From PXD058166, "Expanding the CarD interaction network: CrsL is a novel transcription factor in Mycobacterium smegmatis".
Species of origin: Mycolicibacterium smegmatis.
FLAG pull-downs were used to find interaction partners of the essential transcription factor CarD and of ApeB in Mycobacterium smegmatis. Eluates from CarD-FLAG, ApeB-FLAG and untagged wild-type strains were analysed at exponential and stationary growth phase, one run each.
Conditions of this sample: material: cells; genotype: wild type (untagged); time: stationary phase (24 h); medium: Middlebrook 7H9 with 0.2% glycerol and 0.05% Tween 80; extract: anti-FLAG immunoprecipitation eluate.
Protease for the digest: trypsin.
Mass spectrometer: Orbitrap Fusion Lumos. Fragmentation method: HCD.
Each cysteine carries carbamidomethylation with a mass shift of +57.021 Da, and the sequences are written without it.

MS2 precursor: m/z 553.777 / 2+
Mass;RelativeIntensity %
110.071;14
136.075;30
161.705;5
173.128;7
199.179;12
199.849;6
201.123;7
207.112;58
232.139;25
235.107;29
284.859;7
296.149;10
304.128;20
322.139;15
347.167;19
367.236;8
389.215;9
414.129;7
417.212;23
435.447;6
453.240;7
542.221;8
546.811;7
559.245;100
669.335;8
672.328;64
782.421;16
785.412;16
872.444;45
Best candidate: AYSILPDDGR (0.99)
Modified residues: none | Monoisotopic mass: 1105.5404 Da | Intensity explained: 79% | Backbone bonds with an ion: 6 of 9 | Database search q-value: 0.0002 | Protein's organism: Mycolicibacterium smegmatis | Precursor neutral mass: 1105.539 Da
Marked peaks: 232.139: y2; 347.167: y3; 559.245: y5; 672.328: y6; 785.412: y7; 872.444: y8; 235.107: b2; 322.139: b3; 542.221: y5-NH3; 304.128: b3-H2O; 417.212: b4-H2O; 207.112: a2; 173.128: int. SI-CO; 201.123: int. SI; 136.075: Imm-Y